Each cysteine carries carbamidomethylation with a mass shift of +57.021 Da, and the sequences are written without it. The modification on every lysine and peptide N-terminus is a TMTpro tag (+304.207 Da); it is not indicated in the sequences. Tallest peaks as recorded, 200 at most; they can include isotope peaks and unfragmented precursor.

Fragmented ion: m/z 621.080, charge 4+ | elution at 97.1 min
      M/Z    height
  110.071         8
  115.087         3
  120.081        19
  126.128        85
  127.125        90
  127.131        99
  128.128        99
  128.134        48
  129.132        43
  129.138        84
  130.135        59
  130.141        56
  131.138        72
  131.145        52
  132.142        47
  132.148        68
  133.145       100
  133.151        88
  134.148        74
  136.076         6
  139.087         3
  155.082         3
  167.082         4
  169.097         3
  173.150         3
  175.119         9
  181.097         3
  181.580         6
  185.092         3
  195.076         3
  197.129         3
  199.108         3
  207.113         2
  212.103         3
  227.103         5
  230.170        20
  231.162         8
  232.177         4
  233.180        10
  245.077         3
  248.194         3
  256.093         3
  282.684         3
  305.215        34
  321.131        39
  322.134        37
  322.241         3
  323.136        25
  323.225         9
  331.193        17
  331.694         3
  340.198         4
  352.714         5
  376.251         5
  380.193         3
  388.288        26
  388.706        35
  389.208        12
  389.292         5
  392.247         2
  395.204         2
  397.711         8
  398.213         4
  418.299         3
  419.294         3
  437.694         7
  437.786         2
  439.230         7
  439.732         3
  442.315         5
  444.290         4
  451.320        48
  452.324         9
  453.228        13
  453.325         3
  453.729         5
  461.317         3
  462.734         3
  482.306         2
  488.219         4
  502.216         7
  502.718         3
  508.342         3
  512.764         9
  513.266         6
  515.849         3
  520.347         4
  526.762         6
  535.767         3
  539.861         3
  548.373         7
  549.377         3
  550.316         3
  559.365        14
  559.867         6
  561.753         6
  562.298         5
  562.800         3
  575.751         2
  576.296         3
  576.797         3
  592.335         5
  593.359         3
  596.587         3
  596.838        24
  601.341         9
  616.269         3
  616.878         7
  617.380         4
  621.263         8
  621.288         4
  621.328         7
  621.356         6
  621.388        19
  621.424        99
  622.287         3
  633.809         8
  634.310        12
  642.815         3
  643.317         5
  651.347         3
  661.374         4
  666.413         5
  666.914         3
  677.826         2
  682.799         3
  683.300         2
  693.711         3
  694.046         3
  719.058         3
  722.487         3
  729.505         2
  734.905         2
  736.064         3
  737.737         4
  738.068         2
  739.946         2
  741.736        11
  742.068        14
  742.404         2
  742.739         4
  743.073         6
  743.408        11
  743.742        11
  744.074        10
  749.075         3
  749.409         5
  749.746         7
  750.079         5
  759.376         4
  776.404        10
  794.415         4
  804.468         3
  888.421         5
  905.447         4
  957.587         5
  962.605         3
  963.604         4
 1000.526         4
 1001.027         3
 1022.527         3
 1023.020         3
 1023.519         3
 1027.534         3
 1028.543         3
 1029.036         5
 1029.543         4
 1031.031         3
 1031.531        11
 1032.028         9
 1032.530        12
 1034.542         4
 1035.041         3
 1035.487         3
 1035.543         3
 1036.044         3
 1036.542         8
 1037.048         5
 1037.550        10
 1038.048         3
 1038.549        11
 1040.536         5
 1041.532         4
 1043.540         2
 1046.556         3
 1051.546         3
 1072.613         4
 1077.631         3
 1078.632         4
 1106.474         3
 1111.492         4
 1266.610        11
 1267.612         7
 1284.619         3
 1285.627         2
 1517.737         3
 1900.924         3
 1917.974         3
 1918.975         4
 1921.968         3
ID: RMS[Phospho]DEFVDSFKK (99%)
PTMs: phosphorylation on S3; Formula: C89[13C]21H177N20[15N]6O33PS; Theoretical neutral mass: 2480.2956 Da; Explained intensity: 63%; Cleavages seen: 9 of 11; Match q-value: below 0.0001; Observed mass: 2480.291 Da
Peak identities: 451.320 (y1+) | 442.315 (y2++) | 515.849 (y3++) | 559.365 (y4++) | 616.878 (y5++) | 666.413 (y6++) | 739.946 (y7++) | 804.468 (y8++) | 461.317 (b1+) | 231.162 (b1++) | 437.694 (b4++) | 502.216 (b5++) | 575.751 (b6++) | 682.799 (b8++) | 661.374 (b3-H3PO4+) | 331.193 (b3-H3PO4++) | 776.404 (b4-H3PO4+) | 388.706 (b4-H3PO4++) | 905.447 (b5-H3PO4+) | 453.228 (b5-H3PO4++) | 526.762 (b6-H3PO4++) | 576.296 (b7-H3PO4++) | 1266.610 (b8-H3PO4+) | 633.809 (b8-H3PO4++) | 596.587 (prec-H3PO4++++) | 120.081 (immonium F) | 305.215 (tag ion) | 126.128 (tag reporter) | 127.125 (tag reporter) | 127.131 (tag reporter) | 128.128 (tag reporter) | 128.134 (tag reporter) | 129.132 (tag reporter) | 129.138 (tag reporter) | 130.135 (tag reporter) | 130.141 (tag reporter) | 131.138 (tag reporter) | 131.145 (tag reporter) | 132.142 (tag reporter) | 132.148 (tag reporter) | 133.145 (tag reporter) | 133.151 (tag reporter) | 134.148 (tag reporter) | 331.694 (b3-H3PO4++ isotope) | 389.208 (b4-H3PO4++ isotope) | 452.324 (y1+ isotope) | 453.325 (y1+ 2nd isotope) | 453.729 (b5-H3PO4++ isotope) | 502.718 (b5++ isotope) | 559.867 (y4++ isotope) | 576.797 (b7-H3PO4++ isotope) | 617.380 (y5++ isotope) | 634.310 (b8-H3PO4++ isotope) | 666.914 (y6++ isotope) | 683.300 (b8++ isotope) | 1267.612 (b8-H3PO4+ isotope)

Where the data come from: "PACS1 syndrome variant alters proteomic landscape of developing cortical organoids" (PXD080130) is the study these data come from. Sample source (organism): Homo sapiens. Experimental condition: material: cortical organoids. The protease here was trypsin. How were the spectra acquired? On Orbitrap Fusion Lumos, using HCD.